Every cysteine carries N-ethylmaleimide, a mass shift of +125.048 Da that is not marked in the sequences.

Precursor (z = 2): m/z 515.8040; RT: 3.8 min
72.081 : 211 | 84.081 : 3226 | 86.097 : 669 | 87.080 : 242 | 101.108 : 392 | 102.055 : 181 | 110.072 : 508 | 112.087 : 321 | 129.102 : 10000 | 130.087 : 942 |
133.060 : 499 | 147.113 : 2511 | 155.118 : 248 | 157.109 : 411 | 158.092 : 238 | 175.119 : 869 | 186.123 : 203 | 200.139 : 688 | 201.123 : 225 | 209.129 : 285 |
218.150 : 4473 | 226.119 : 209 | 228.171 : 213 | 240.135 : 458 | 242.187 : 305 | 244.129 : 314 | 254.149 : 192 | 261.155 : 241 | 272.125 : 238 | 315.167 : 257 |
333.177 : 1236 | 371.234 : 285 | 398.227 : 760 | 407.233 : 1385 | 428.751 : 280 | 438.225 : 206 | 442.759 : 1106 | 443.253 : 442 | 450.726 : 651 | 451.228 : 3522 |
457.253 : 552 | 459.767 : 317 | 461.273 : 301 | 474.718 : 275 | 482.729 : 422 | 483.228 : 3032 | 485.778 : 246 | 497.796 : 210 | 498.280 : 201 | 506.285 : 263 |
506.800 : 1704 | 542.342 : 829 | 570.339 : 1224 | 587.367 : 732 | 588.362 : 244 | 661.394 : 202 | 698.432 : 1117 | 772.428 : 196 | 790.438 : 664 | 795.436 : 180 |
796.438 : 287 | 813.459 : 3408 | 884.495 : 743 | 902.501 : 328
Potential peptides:
#1 RGATAIKDAK (confidence 99%)
PTMs: none
Error: +0.3 ppm
Intensity explained: 67%
Bonds covered: 5 of 9
Residues the ladder does not order: R1-A5
Fragment assignments: 84.081 [immonium K-NH3] | 86.097 [immonium L/I] | 101.108 [immonium K] | 112.087 [immonium R-NH3] | 129.102 [y(1)-H2O] | 130.087 [y(1)-NH3] | 147.113 [y(1)] | 200.139 [y(2)-H2O] | 201.123 [y(2)-NH3] | 218.150 [y(2)] | 242.187 [int IK] | 244.129 [int KD] | 315.167 [y(3)-H2O] | 333.177 [y(3)] | 398.227 [b(8)-H2O++] | 407.233 [b(8)++] | 428.751 [y(9)-H2O++] | 457.253 [b(5)] | 461.273 [y(4)] | 506.800 [precursor-H2O++] | 542.342 [a(6)] | 570.339 [b(6)] | 698.432 [b(7)] | 796.438 [b(8)-NH3] | 813.459 [b(8)] | 884.495 [b(9)]

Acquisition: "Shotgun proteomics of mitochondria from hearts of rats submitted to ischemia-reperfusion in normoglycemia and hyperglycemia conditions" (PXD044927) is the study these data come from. Organism: Rattus norvegicus. Conditions of this sample: material: cardiac mitochondria; treatment: ex vivo ischemia-reperfusion; medium: hyperglycemic Krebs-Henseleit buffer. Digested with trypsin. The data come from Q Exactive HF.